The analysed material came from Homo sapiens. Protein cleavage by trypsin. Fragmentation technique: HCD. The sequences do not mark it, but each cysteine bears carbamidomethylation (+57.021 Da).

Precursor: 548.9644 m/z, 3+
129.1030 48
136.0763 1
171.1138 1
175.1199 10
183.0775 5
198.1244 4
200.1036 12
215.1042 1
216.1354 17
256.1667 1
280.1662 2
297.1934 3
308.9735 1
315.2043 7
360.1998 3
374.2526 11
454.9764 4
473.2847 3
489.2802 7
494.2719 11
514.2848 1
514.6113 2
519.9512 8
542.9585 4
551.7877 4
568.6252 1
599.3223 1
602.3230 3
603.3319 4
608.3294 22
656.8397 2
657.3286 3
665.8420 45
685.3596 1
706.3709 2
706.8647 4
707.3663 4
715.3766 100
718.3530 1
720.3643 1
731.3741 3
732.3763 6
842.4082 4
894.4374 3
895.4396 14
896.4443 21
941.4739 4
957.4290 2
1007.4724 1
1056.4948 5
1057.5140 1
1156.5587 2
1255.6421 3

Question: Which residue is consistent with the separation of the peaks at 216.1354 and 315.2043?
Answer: Gap of 99.0689 observed, consistent with residue mass 99.0684 for valine (V).

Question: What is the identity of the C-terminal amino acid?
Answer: R, that is, arginine.

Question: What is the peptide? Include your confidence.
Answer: SKVDLDRLNDDAKR (near certain, 99%)

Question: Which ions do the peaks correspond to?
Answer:
m/z 175.1199: y1
m/z 198.1244: b2-H2O
m/z 215.1042: int VD
m/z 216.1354: b2
m/z 297.1934: b3-H2O
m/z 315.2043: b3
m/z 374.2526: y3
m/z 489.2802: y4
m/z 494.2719: y8++
m/z 519.9512: y13+++
m/z 542.9585: precursor-H2O+++
m/z 551.7877: y9++
m/z 599.3223: y10-H2O++
m/z 608.3294: y10++
m/z 656.8397: y11-H2O++
m/z 657.3286: y11-NH3++
m/z 665.8420: y11++
m/z 706.3709: y12-H2O++
m/z 706.8647: y12-NH3++
m/z 707.3663: y12-NH3++ isotope
m/z 715.3766: y12++
m/z 718.3530: y6